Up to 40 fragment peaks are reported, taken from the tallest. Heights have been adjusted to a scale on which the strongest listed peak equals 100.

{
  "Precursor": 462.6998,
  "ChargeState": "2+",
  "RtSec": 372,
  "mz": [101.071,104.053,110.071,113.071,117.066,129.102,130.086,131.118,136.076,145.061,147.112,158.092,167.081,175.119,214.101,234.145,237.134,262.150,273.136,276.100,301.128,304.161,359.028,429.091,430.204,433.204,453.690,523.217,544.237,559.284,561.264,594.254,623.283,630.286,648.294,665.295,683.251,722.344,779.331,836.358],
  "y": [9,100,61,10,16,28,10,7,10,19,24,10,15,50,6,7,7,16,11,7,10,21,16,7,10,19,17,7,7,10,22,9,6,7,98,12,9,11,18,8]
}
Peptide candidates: {"QMAADC[Carbamidomethyl]TK": "99%"}
Molecular formula: C35H61N11O14S2 | Theoretical neutral mass: 923.3841 Da | Bonds covered: 4 of 7 | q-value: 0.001 | Precursor neutral mass: 923.385 Da | Order taken from the database: Q1-M2, D5-T7
Peak annotations: 101.071 = a1; 104.053 = Imm-M; 129.102 = y1-H2O; 130.086 = y1-NH3; 147.112 = y1; 453.690 = prec-H2O++; 523.217 = y4; 594.254 = y5; 665.295 = y6

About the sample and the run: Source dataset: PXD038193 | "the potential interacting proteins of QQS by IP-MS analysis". The sample is from Arabidopsis thaliana. Sample details: material: anthers; time: flower stage 12-15; genotype: QQS overexpression (35S:QQS-Flag); extract: anti-FLAG immunoprecipitation. The proteins were cleaved with trypsin. Mass spectrometer LTQ, fragmentation HCD.